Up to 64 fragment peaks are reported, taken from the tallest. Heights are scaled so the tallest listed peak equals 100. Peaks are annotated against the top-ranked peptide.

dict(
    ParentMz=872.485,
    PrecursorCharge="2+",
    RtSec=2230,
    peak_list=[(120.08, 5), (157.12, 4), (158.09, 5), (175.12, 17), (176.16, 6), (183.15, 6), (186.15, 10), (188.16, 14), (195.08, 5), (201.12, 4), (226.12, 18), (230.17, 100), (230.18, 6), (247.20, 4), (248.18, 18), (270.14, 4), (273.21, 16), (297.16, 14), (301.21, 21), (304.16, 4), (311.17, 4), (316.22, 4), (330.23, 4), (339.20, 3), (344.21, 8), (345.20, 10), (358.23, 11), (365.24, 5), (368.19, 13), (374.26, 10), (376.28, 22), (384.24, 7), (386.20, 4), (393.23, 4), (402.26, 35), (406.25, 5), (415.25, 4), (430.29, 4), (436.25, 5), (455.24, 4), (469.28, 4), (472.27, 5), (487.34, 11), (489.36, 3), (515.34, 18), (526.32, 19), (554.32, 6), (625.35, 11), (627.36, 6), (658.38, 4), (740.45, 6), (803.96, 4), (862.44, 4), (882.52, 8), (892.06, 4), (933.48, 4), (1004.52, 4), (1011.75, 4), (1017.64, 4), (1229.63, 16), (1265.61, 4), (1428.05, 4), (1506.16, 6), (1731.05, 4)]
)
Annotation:
* 175.12 = y1 +R
* 304.16 = y2 +E
* 862.44 = y8
* 933.48 = y9 +A
* 1004.52 = y10 +A
* 1229.63 = y12 +PQ
* 301.21 = b1 +[TMT6plex]-A
* 402.26 = b2 +T
* 515.34 = b3 +L
* 740.45 = b5 +PQ
* 882.52 = b7 +AA
* 158.09 = y1-NH3
* 386.20 = y3-NH3
* 384.24 = b2-H2O
* 273.21 = a1
* 374.26 = a2
* 487.34 = a3
* 297.16 = PQA internal
* 339.20 = LPQ internal
* 368.19 = PQAA internal
* 230.17 = whole tag
Possible identities:
#1 [TMT6plex]-ATLPQAAMGVATVER | 99%
Modifications: a TMT 6/10/11-plex tag on the N-terminus; Chemical formula: C72[13C]4H131N20[15N]O23S; Theoretical neutral mass: 1742.9552 Da; Intensity explained: 53%; Bond coverage: 8 of 14; Protein match: Kelch domain-containing protein 8B (Klhdc8b, Q5XIA9); Location: 111-125; Species: Rattus norvegicus; Observed mass: 1742.955 Da; Order not fixed by the main ion series: P4-Q5, M8-V13

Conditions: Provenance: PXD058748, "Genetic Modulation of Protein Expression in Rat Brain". Biological source: Rattus norvegicus. The digestion used trypsin. The fragmentation method was HCD, and the measurements were made on Orbitrap Fusion.